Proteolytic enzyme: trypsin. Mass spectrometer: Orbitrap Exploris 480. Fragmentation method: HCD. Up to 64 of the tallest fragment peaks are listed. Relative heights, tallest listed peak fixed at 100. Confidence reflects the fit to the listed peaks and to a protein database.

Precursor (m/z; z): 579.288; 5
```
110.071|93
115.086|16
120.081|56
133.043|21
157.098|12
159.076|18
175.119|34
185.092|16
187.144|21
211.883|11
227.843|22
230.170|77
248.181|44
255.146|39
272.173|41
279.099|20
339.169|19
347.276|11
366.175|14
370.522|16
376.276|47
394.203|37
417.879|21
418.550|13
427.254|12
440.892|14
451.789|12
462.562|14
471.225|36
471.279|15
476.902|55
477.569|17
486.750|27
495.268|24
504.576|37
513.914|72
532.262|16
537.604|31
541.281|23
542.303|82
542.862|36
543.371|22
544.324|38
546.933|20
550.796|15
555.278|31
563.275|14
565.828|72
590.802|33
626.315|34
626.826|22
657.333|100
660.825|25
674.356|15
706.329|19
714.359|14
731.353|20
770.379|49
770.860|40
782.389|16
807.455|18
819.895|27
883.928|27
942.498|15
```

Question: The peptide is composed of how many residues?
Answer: Number of residues: 25.

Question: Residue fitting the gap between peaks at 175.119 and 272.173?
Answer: The gap comes to 97.054. The residue that fits is proline (P), residue mass 97.053.

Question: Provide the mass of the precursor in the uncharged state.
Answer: With 1.00728 as the proton mass, (m/z − 1.00728) × 5 = 2891.404 Da.

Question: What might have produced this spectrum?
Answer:
  (+229.16)-RDDDGALHAAC(+57.02)QVQPSATLDAAQPR, 0.99

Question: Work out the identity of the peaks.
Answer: immonium H (110.071), immonium C(cam) (133.043), internal PS-28 (157.098), internal SA (159.076), y1 (175.119), internal PS (185.092), intact tag (230.170), y2-17 (255.146), y2 (272.173), b4^2 (366.175), b8^3 (370.522), b9^3 (394.203), b10^3 (417.879), b11^3 (471.225), b7^2 (486.750), b12^3 (513.914), y5 (542.303), b13^3 (546.933), b8^2 (555.278), b9^2 (590.802), b10^2 (626.315), y6 (657.333), b11^2 (706.329), b4 (731.353), b13^2 (819.895), b14^2 (883.928), y9 (942.498)

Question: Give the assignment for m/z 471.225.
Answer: What appears at m/z 471.225 is b11^3, namely the first 11 residues (RDDDGALHAAC), charge 3+.

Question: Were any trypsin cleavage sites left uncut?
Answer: Missed cleavages: 1; C-terminal to R1.